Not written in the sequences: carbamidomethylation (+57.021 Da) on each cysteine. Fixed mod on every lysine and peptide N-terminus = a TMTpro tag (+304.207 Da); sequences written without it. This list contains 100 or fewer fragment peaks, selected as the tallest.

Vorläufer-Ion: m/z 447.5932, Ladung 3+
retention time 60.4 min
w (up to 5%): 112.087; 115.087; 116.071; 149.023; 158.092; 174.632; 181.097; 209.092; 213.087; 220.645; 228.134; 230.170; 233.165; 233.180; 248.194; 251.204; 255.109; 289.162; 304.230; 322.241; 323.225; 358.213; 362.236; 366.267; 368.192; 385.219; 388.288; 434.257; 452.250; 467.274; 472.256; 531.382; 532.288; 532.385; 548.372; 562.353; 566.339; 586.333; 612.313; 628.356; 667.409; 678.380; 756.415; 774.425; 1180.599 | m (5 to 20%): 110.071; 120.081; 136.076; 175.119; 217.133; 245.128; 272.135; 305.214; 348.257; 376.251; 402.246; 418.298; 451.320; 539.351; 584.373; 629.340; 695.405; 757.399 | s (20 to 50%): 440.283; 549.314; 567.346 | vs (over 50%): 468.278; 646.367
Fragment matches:
y1 +R: 175.12
y2 +N: 289.16
y3 +L: 402.25
y4 +F: 549.31
y5 +P: 646.37
y6 +Q: 774.43
b1 +Y: 468.28
b2 +V: 567.35
b3 +Q: 695.41
y1-NH3: 158.09
y2-NH3: 272.14
y3-NH3: 385.22
y4-NH3: 532.29
y5-NH3: 629.34
y6-NH3: 757.40
b3-NH3: 678.38
a1: 440.28
a2: 539.35
a3: 667.41
PF-CO internal: 217.13
VQ internal: 228.13
PF internal: 245.13
PFL internal: 358.21
VQPF internal: 472.26
immonium R-NH3: 112.09
immonium F: 120.08
immonium Y: 136.08
whole tag: 305.21
Rank 1: YVQPFLNR
P(correct): 99%
Matched intensity: 79% | Source protein: GPI-anchor transamidase component PIGS (Pigs, Q5XI31) | Residues: 254-261 | Taxon: Rattus norvegicus | Stretches of unproven order: none

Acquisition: This sample is of Rattus norvegicus origin. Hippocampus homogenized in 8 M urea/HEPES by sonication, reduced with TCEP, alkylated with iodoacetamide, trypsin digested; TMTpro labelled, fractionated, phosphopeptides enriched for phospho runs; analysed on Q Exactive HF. Sample conditions: material: hippocampus; time: aged (70 weeks old at start); tmt mix: ethanol gavage and water gavage rats; fraction: 13. The protein sample was treated with trypsin for digestion. Instrument: Q Exactive HF.